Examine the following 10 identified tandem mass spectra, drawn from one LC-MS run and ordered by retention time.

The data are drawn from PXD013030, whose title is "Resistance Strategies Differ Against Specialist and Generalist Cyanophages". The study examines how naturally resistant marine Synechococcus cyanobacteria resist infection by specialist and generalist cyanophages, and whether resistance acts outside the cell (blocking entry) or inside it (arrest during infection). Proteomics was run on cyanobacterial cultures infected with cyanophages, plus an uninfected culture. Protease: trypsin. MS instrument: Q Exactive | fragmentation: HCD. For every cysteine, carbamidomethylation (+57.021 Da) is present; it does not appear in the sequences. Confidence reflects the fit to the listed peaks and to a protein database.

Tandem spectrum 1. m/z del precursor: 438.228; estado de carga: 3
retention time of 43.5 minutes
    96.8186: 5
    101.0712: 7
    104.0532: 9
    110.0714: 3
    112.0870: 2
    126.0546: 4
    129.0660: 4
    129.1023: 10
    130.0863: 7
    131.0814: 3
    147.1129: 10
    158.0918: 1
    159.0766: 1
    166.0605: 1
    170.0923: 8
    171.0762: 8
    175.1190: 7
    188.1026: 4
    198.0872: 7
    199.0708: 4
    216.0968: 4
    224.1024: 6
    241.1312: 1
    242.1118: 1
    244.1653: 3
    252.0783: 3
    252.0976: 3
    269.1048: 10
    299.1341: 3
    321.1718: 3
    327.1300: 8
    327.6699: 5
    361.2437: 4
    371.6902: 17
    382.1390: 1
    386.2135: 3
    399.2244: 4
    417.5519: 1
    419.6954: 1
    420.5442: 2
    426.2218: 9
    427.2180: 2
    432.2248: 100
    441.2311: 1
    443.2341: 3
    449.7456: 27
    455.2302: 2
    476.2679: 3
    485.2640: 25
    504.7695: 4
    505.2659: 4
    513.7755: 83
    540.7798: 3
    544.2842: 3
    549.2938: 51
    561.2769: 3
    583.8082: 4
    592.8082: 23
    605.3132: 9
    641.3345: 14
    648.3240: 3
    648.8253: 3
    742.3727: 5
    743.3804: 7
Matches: {"QSAGATRPTGPNR": "99%"}
Mods: none
Peak identities: 175.1190 (y1+), 386.2135 (y3+), 443.2341 (y4+), 544.2842 (y5+), 641.3345 (y6+), 321.1718 (y6++), 399.2244 (y7++), 449.7456 (y8++), 485.2640 (y9++), 513.7755 (y10++), 549.2938 (y11++), 592.8082 (y12++), 216.0968 (b2+), 158.0918 (y1-NH3+), 441.2311 (y8-NH3++), 504.7695 (y10-H2O++), 505.2659 (y10-NH3++), 540.7798 (y11-NH3++), 583.8082 (y12-H2O++), 198.0872 (b2-H2O+), 199.0708 (b2-NH3+), 327.1300 (b4-NH3+), 327.6699 (b7-H2O++), 455.2302 (b10-H2O++), 101.0712 (a1+), 188.1026 (a2+), 432.2248 (precursor-H2O+++), 129.0660 (internal AG), 131.0814 (internal SA-CO), 159.0766 (internal SA), 112.0870 (Imm-R-NH3)
Likely also present: MHEDTLK (2+, m/z 437.21): 147.1129 (y1+), 269.1048 (b2+), 361.2437 (y3+), 476.2679 (y4+), 605.3132 (y5+), 742.3727 (y6+)

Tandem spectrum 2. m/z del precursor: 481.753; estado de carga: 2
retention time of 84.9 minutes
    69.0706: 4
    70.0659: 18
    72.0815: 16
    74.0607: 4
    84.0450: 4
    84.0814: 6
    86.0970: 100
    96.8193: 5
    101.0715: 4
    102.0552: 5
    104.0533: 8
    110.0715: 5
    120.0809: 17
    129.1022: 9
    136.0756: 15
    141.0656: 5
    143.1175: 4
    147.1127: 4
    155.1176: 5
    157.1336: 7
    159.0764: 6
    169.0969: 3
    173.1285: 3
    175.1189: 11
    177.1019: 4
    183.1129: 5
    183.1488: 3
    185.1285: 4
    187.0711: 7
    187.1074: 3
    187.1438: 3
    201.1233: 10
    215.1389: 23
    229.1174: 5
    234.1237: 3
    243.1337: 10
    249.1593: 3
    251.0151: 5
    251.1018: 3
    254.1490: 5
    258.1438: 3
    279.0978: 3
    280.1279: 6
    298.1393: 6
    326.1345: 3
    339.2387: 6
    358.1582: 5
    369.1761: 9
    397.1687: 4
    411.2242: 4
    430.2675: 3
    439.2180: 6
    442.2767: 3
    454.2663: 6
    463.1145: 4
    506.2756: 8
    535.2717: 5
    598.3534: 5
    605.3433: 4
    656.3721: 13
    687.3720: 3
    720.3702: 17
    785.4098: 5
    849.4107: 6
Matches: {"IEDVAM[Oxidation]LR": "99%"}
Mods: oxidation on M6
Peak identities: 175.1189 (y1+), 506.2756 (y4+), 605.3433 (y5+), 720.3702 (y6+), 849.4107 (y7+), 243.1337 (b2+), 358.1582 (b3+), 442.2767 (y4-CH4SO+), 656.3721 (y6-CH4SO+), 785.4098 (y7-CH4SO+), 439.2180 (b4-H2O+), 215.1389 (a2+), 72.0815 (Imm-V), 84.0450 (Imm-E-H2O), 86.0970 (Imm-L/I), 102.0552 (Imm-E), 104.0533 (Imm-M)

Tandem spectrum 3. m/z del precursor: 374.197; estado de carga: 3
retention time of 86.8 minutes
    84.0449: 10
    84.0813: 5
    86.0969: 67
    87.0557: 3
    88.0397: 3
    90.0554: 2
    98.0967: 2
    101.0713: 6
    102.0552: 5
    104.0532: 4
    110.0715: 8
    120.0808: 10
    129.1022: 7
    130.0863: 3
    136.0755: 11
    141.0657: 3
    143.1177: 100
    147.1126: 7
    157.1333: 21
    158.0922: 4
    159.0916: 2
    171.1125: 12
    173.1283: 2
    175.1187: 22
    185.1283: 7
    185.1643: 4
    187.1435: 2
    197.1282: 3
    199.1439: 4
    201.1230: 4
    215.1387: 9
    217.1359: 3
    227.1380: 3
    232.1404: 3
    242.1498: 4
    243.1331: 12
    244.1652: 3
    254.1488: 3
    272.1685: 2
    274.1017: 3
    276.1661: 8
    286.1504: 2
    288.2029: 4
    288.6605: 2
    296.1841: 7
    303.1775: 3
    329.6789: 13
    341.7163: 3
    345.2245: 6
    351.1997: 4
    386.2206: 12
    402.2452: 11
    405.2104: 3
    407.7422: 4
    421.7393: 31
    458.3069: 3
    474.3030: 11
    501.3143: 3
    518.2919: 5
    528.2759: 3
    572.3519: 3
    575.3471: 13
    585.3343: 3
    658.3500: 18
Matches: {"SGEFQAVVQR": "90%"}
Mods: none
Peak identities: 175.1187 (y1+), 303.1775 (y2+), 402.2452 (y3+), 501.3143 (y4+), 572.3519 (y5+), 274.1017 (b3+), 158.0922 (y1-NH3+), 286.1504 (y2-NH3+), 84.0449 (Imm-E-H2O), 101.0713 (Imm-Q), 102.0552 (Imm-E), 120.0808 (Imm-F)

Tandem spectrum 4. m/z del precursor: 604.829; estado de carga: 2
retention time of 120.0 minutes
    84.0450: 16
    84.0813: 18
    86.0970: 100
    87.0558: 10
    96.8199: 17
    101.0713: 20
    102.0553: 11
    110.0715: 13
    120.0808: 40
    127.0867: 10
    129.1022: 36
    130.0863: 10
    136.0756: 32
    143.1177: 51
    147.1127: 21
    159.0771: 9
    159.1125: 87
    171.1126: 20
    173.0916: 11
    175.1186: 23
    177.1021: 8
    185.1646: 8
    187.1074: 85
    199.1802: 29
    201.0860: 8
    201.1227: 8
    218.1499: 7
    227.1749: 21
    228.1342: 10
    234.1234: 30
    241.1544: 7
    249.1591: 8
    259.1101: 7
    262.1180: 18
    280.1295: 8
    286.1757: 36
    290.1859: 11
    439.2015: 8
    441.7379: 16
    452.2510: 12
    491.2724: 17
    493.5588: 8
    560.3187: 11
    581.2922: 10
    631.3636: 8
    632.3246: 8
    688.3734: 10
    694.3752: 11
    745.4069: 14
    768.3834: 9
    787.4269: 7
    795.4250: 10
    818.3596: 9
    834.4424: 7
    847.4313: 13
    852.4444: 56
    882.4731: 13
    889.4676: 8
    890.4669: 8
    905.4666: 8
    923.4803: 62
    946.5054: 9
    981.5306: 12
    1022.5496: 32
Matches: {"SVVAGTIEFSAK": "99%"}
Mods: none
Peak identities: 147.1127 (y1+), 218.1499 (y2+), 452.2510 (y4+), 581.2922 (y5+), 694.3752 (y6+), 795.4250 (y7+), 852.4444 (y8+), 923.4803 (y9+), 1022.5496 (y10+), 187.1074 (b2+), 286.1757 (b3+), 129.1022 (y1-H2O+), 130.0863 (y1-NH3+), 201.1227 (y2-NH3+), 834.4424 (y8-H2O+), 905.4666 (y9-H2O+), 159.1125 (a2+), 143.1177 (internal VA-CO), 159.0771 (internal GT), 171.1126 (internal VA), 228.1342 (internal VAG), 84.0450 (Imm-E-H2O), 84.0813 (Imm-K-NH3), 86.0970 (Imm-L/I), 102.0553 (Imm-E), 120.0808 (Imm-F)

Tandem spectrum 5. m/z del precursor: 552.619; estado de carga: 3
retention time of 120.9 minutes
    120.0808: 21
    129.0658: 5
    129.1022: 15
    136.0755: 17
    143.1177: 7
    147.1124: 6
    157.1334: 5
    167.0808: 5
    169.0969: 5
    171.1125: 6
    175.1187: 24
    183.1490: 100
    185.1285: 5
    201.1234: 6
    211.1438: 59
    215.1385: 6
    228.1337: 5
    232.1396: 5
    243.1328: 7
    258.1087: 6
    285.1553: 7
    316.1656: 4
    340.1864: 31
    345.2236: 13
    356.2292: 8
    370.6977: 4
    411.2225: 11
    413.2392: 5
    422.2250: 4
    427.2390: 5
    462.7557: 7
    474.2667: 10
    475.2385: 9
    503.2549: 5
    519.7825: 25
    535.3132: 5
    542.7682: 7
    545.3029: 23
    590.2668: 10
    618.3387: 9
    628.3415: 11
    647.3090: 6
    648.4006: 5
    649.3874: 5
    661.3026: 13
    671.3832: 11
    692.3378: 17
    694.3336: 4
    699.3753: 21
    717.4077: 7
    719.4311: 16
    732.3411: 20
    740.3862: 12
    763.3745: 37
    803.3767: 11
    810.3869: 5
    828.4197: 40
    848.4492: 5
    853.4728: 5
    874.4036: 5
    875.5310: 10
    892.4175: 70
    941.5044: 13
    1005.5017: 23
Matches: {"VLRPGGCLAAADWNR": "90%"}
Mods: only the fixed ones
Peak identities: 175.1187 (y1+), 475.2385 (y3+), 590.2668 (y4+), 661.3026 (y5+), 732.3411 (y6+), 803.3767 (y7+), 740.3862 (b7+), 370.6977 (b7++), 853.4728 (b8+), 427.2390 (b8++), 462.7557 (b9++), 828.4197 (precursor++)
Likely also present: AGEMVCLIGR (2+, m/z 553.28): 129.0658 (b2+), 232.1396 (y2+), 258.1087 (b3+), 345.2236 (y3+), 618.3387 (y5+), 717.4077 (y6+), 848.4492 (y7+)

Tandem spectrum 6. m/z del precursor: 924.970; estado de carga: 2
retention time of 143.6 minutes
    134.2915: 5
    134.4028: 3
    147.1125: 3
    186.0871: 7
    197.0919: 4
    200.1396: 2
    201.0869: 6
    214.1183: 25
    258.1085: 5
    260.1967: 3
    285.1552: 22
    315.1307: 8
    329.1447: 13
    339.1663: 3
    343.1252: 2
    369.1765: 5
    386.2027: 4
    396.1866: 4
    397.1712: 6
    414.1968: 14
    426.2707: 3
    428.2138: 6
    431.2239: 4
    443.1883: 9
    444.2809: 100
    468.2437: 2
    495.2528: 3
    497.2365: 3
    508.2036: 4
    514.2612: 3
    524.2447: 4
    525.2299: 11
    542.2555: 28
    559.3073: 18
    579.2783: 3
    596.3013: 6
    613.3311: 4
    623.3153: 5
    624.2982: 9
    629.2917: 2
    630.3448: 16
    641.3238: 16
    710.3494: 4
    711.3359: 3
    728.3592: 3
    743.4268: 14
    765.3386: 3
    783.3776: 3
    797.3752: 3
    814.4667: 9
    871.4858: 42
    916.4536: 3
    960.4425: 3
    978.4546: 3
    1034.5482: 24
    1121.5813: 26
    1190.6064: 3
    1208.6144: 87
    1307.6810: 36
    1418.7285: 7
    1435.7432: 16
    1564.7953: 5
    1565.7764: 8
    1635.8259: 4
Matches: {"VNAEQVSSYGALADPSLK": "99%"}
Mods: none
Peak identities: 147.1125 (y1+), 260.1967 (y2+), 444.2809 (y4+), 559.3073 (y5+), 630.3448 (y6+), 743.4268 (y7+), 814.4667 (y8+), 871.4858 (y9+), 1034.5482 (y10+), 1121.5813 (y11+), 1208.6144 (y12+), 1307.6810 (y13+), 1435.7432 (y14+), 1564.7953 (y15+), 1635.8259 (y16+), 214.1183 (b2+), 285.1552 (b3+), 414.1968 (b4+), 542.2555 (b5+), 641.3238 (b6+), 728.3592 (b7+), 978.4546 (b9+), 426.2707 (y4-H2O+), 1190.6064 (y12-H2O+), 596.3013 (y12-NH3++), 197.0919 (b2-NH3+), 396.1866 (b4-H2O+), 397.1712 (b4-NH3+), 524.2447 (b5-H2O+), 525.2299 (b5-NH3+), 623.3153 (b6-H2O+), 624.2982 (b6-NH3+), 710.3494 (b7-H2O+), 711.3359 (b7-NH3+), 797.3752 (b8-H2O+), 960.4425 (b9-H2O+), 386.2027 (a4+), 514.2612 (a5+), 613.3311 (a6+), 916.4536 (precursor-NH3++), 186.0871 (internal NA), 201.0869 (internal AE), 258.1085 (internal EQ), 315.1307 (internal NAE), 329.1447 (internal AEQ), 428.2138 (internal AEQV), 443.1883 (internal NAEQ)

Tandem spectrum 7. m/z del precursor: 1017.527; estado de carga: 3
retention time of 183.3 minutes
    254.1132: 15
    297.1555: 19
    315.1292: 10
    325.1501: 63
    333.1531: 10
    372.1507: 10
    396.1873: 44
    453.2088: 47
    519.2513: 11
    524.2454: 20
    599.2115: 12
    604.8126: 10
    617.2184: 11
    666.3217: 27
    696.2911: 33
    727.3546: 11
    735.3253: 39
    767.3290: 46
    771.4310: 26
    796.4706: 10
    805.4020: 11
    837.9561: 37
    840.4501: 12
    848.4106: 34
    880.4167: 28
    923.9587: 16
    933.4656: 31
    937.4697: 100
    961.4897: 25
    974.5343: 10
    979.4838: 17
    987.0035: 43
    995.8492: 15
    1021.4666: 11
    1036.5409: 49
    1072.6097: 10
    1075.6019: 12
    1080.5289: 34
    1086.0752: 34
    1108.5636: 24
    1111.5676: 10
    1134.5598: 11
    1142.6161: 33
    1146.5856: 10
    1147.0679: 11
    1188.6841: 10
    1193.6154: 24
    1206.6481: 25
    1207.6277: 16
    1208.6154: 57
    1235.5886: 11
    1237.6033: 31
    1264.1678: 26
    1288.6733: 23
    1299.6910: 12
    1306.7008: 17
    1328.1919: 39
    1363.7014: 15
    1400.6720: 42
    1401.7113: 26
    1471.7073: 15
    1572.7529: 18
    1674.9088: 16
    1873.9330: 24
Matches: {"[Gln->pyro-Glu]-QAAAAGADGALVVVPYYNKPPQDGLAAHFR": "90%"}
Mods: cyclisation to pyroglutamate on the N-terminus
Peak identities: 771.4310 (y7+), 1111.5676 (y10+), 1208.6154 (y11+), 604.8126 (y11++), 1873.9330 (y16+), 937.4697 (y16++), 987.0035 (y17++), 1036.5409 (y18++), 1086.0752 (y19++), 1142.6161 (y20++), 1206.6481 (y22++), 1264.1678 (y23++), 1328.1919 (y25++), 1363.7014 (y26++), 254.1132 (b3+), 325.1501 (b4+), 396.1873 (b5+), 453.2088 (b6+), 524.2454 (b7+), 696.2911 (b9+), 767.3290 (b10+), 880.4167 (b11+), 979.4838 (b12+), 297.1555 (a4+), 315.1292 (internal AGAD), 666.3217 (internal PYYNK)

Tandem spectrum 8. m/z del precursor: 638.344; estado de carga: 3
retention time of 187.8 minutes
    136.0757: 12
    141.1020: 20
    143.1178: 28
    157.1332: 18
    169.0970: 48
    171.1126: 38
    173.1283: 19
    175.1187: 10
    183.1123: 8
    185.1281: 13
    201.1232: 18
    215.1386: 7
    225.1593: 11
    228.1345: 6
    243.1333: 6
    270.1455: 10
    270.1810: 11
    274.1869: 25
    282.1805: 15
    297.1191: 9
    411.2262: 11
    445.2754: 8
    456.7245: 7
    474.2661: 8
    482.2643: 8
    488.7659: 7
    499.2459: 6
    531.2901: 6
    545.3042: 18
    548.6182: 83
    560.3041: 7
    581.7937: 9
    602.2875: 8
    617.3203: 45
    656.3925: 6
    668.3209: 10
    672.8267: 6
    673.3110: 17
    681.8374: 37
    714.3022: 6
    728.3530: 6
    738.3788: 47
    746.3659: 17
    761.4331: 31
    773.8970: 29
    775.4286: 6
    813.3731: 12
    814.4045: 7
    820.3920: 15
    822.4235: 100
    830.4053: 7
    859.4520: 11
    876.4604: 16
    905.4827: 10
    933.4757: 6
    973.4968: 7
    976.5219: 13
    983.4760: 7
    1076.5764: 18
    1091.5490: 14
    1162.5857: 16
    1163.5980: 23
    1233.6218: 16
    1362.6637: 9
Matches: {"GLVPAIEAADAMTKAAEVR": "99%"}
Mods: none
Peak identities: 175.1187 (y1+), 274.1869 (y2+), 474.2661 (y4+), 545.3042 (y5+), 905.4827 (y8+), 976.5219 (y9+), 488.7659 (y9++), 1091.5490 (y10+), 1162.5857 (y11+), 581.7937 (y11++), 1233.6218 (y12+), 617.3203 (y12++), 1362.6637 (y13+), 681.8374 (y13++), 738.3788 (y14++), 773.8970 (y15++), 822.4235 (y16++), 548.6182 (y16+++), 171.1126 (b2+), 270.1810 (b3+), 672.8267 (y13-H2O++), 143.1178 (a2+), 141.1020 (internal PA-CO), 157.1332 (internal AI-CO), 169.0970 (internal PA), 185.1281 (internal AI), 215.1386 (internal IE-CO), 243.1333 (internal IE), 282.1805 (internal PAI), 411.2262 (internal PAIE), 1163.5980 (y11+ iso1)

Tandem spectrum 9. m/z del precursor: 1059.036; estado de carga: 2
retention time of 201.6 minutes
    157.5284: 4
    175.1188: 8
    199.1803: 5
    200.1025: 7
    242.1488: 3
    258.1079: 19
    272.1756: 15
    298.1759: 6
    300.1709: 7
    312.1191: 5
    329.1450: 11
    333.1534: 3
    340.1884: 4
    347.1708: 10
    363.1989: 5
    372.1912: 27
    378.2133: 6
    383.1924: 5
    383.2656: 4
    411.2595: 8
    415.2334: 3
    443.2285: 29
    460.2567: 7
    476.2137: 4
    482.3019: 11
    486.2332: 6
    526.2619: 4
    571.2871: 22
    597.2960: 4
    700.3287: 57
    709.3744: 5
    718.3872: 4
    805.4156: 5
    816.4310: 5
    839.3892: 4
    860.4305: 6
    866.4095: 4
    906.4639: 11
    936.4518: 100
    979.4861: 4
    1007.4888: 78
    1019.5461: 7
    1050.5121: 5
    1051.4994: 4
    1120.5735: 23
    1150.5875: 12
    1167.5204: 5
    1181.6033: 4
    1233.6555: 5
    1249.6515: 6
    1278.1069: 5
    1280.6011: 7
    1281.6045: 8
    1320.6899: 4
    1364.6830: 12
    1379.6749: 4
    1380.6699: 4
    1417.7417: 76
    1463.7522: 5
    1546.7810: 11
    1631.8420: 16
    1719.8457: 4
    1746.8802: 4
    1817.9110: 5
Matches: {"WIADPAVDVMITSGGTGLTGR": "99%"}
Mods: none
Peak identities: 175.1188 (y1+), 718.3872 (y8+), 805.4156 (y9+), 906.4639 (y10+), 1019.5461 (y11+), 1150.5875 (y12+), 1249.6515 (y13+), 1364.6830 (y14+), 1463.7522 (y15+), 1631.8420 (y17+), 816.4310 (y17++), 1746.8802 (y18+), 1817.9110 (y19+), 300.1709 (b2+), 486.2332 (b4+), 272.1756 (a2+)

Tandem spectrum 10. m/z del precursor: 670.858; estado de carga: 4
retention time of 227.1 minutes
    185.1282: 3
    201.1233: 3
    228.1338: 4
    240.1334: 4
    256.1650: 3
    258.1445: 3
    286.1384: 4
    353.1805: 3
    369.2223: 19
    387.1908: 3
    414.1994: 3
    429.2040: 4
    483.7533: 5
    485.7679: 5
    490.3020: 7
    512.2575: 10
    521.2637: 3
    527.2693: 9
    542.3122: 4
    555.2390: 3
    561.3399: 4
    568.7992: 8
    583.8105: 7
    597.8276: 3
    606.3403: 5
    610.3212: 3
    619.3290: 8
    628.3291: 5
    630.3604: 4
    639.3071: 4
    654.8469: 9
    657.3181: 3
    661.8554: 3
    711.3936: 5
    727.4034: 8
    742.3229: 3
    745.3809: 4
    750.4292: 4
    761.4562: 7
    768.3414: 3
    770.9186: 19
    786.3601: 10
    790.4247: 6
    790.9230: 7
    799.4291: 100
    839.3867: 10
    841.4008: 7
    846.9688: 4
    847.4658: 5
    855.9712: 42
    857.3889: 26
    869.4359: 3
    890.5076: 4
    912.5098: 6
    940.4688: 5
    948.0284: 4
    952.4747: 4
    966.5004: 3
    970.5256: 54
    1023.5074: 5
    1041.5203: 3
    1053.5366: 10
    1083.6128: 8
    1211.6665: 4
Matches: {"ADVQGSVEAILGSLEQLPKDEVQVR": "99%"}
Mods: none
Peak identities: 630.3604 (y5+), 745.3809 (y6+), 970.5256 (y8+), 485.7679 (y8++), 1083.6128 (y9+), 542.3122 (y9++), 1211.6665 (y10+), 606.3403 (y10++), 727.4034 (y12++), 770.9186 (y13++), 799.4291 (y14++), 855.9712 (y15++), 912.5098 (y16++), 948.0284 (y17++), 286.1384 (b3+), 414.1994 (b4+), 657.3181 (b7+), 786.3601 (b8+), 857.3889 (b9+), 597.8276 (y10-NH3++), 661.8554 (y11-H2O++), 790.4247 (y14-H2O++), 790.9230 (y14-NH3++), 846.9688 (y15-H2O++), 847.4658 (y15-NH3++), 639.3071 (b7-H2O+), 768.3414 (b8-H2O+), 839.3867 (b9-H2O+), 952.4747 (b10-H2O+), 258.1445 (a3+), 185.1282 (internal AI), 201.1233 (internal SL), 228.1338 (internal VQ)